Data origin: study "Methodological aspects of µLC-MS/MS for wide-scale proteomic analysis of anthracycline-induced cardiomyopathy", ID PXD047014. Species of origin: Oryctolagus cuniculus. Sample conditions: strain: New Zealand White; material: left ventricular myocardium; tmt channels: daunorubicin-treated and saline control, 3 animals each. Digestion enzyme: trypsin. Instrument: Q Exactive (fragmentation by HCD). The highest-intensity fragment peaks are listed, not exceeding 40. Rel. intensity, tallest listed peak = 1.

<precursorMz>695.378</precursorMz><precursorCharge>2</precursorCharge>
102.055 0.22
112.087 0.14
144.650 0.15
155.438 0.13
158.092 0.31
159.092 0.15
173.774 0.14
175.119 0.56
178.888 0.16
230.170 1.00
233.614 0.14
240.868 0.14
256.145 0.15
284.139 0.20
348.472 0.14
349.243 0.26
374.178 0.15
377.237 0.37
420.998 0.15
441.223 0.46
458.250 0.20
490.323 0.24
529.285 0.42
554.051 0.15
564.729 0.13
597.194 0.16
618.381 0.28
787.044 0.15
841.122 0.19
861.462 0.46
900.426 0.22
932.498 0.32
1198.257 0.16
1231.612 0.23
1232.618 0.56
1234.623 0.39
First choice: [+229.1629]-FLQNEAPWR
Confidence: secure, 99%
Elemental formula: C62[13C]4H97N16[15N]O16; Explained intensity: 63%; Bonds covered: 6 of 8; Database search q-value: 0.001; Species: Oryctolagus cuniculus; Neutral mass: 1388.741 Da; Order not fixed by the main ion series: N4-E5, P7-W8
Explained peaks: 175.119 y1+, 458.250 y3+, 529.285 y4+, 900.426 y7+, 377.237 b1+, 490.323 b2+, 618.381 b3+, 861.462 b5+, 932.498 b6+, 158.092 y1-NH3+, 441.223 y3-NH3+, 349.243 a1+, 256.145 internal PW-CO, 284.139 internal PW, 102.055 immonium E, 112.087 immonium R-NH3, 159.092 immonium W, 230.170 intact tag